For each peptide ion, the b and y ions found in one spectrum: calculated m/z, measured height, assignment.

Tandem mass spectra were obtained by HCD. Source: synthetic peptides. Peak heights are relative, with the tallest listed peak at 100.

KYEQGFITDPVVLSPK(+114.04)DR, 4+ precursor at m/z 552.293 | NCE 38
175.1190;21.0(y1) 275.1370;3.0(b4^2) 290.1459;6.0(y2) 292.1656;6.0(b2) 303.6477;3.0(b5^2) 310.1785;2.0(y7^3) 315.1719;23.0(y4^2) 358.6879;4.0(y5^2) 421.2082;6.0(b3) 484.2478;1.0(b8^2)
532.2838;7.0(y3) 549.2667;5.0(b4) 562.8248;10.0(y9^2) 606.2882;34.0(b5) 629.3365;82.0(y4) 716.3686;95.0(y5) 753.3566;46.0(b6) 829.4526;100.0(y6) 866.4407;9.0(b7) 928.5211;78.0(y7)
1027.5895;15.0(y8) 1082.5153;11.0(b9) 1124.6422;11.0(y9) 1239.6692;3.0(y10) 1278.6365;3.0(b11)

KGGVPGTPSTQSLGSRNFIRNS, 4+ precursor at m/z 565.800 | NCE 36
106.0499;16.0(y1) 186.1237;3.0(b2) 220.0928;1.0(y2) 220.1368;1.0(b5^2) 248.6475;2.0(b6^2) 299.1714;4.0(b7^2) 342.2136;44.0(b4) 376.1939;3.0(y3) 439.2664;3.0(b5) 489.2780;7.0(y4)
496.2878;39.0(b6) 525.7756;42.0(y9^2) 549.2829;6.0(b12^2) 555.2885;48.0(y15^3) 582.3176;37.0(y10^2) 597.3355;64.0(b7) 625.8336;100.0(y11^2) 634.3357;5.0(b14^2) 636.3464;4.0(y5) 673.3520;3.0(y19^3)
689.8629;58.0(y12^2) 692.3591;3.0(y20^3) 740.3868;58.0(y13^2) 750.3893;5.0(y6) 781.4203;6.0(b9) 783.9028;87.0(y14^2) 832.4291;70.0(y15^2)

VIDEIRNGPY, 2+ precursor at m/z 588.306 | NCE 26
182.0812;5.0(y1) 213.1598;22.0(b2) 279.1339;7.0(y2) 328.1867;6.0(b3) 336.1554;2.0(y3) 449.2431;1.0(b8^2) 450.1983;1.0(y4) 457.2293;6.0(b4) 538.7722;3.0(y9^2) 570.3134;1.0(b5)
606.2994;11.0(y5) 719.3835;11.0(y6) 726.4145;3.0(b6) 840.4574;2.0(b7) 848.4261;11.0(y7) 897.4789;7.0(b8) 963.4531;100.0(y8) 1076.5371;8.0(y9)

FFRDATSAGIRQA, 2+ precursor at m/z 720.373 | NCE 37
218.1135;14.4(y2) 295.1441;23.3(b2) 374.2146;15.6(y3) 451.2452;22.2(b3) 544.3202;24.4(y5) 566.2722;45.6(b4) 573.3047;24.4(y11^2) 611.8200;100.0(b11^2) 615.3573;27.8(y6) 637.3093;5.6(b5)
646.8389;14.4(y12^2) 675.8493;18.9(b12^2) 702.3893;55.6(y7) 738.3569;8.9(b6) 803.4370;73.3(y8) 825.3890;11.1(b7) 874.4741;77.8(y9) 896.4261;18.9(b8) 953.4476;94.4(b9) 989.5010;92.2(y10)
1066.5316;35.5(b10)

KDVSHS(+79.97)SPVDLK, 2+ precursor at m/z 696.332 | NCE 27
147.1128;28.0(y1) 244.1292;15.0(b2) 260.1969;100.0(y2) 343.1976;16.0(b3) 375.2238;27.0(y3) 430.2296;7.0(b4) 566.7372;25.0(b10^2) 567.2885;19.0(b5) 571.3450;59.0(y5) 574.7710;9.0(y10^2)
623.2792;16.0(b11^2) 632.2845;23.0(y11^2) 821.3189;10.0(b7) 825.3754;12.0(y7) 962.4343;13.0(y8) 1017.4401;19.0(b9) 1049.4663;19.0(y9) 1132.4670;64.0(b10) 1148.5348;9.0(y10) 1245.5511;15.0(b11)
1263.5616;9.0(y11)

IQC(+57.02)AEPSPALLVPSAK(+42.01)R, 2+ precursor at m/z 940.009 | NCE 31
175.1190;3.0(y1) 242.1499;20.0(b2) 345.2245;2.0(y2) 402.1806;13.0(b3) 473.2177;6.0(b4) 503.2936;1.0(y4) 547.3400;3.0(y10^2) 600.3464;62.0(y5) 602.2603;7.0(b5) 639.3824;2.0(y12^2)
699.4148;17.0(y6) 786.3451;1.0(b7) 812.4988;11.0(y7) 925.5829;6.0(y8) 996.6201;1.0(y9) 1093.6729;22.0(y10) 1180.7048;6.0(y11) 1277.7576;100.0(y12) 1406.8002;10.0(y13) 1477.8373;5.0(y14)
1637.8679;6.0(y15)

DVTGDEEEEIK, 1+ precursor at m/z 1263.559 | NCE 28
147.1128;4.0(y1) 215.1026;5.0(b2) 260.1969;16.0(y2) 316.1503;6.0(b3) 373.1718;4.0(b4) 389.2395;25.0(y3) 488.1987;14.0(b5) 518.2820;58.0(y4) 617.2413;27.0(b6) 647.3246;46.0(y5)
746.2839;38.0(b7) 776.3672;63.0(y6) 875.3265;52.0(b8) 891.3942;11.0(y7) 948.4156;29.0(y8) 1004.3691;100.0(b9) 1049.4634;39.0(y9) 1117.4531;34.0(b10) 1148.5317;39.0(y10)

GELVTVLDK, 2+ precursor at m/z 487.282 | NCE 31
147.1128;9.0(y1) 187.0713;66.0(b2) 262.1397;25.0(y2) 300.1554;39.0(b3) 375.2238;36.0(y3) 394.2498;2.0(y7^2) 399.2238;3.0(b4) 474.2922;17.0(y4) 575.3399;100.0(y5) 674.4083;72.0(y6)
787.4924;52.0(y7)

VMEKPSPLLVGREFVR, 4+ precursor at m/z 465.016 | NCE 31
175.1190;5.0(y1) 231.1162;3.0(b2) 382.2141;4.0(y6^2) 385.1993;3.0(b7^2) 395.9083;4.0(y10^3) 421.2558;1.0(y3) 431.7483;13.0(y7^2) 457.2699;3.0(y12^3) 488.2903;28.0(y8^2) 499.9682;10.0(y13^3)
544.8324;9.0(y9^2) 586.6625;14.0(y15^3) 593.3588;16.0(y10^2) 636.8748;7.0(y11^2) 672.3385;3.0(b6) 685.4012;100.0(y12^2) 749.4487;7.0(y13^2) 813.9699;3.0(y14^2) 882.4753;1.0(b8)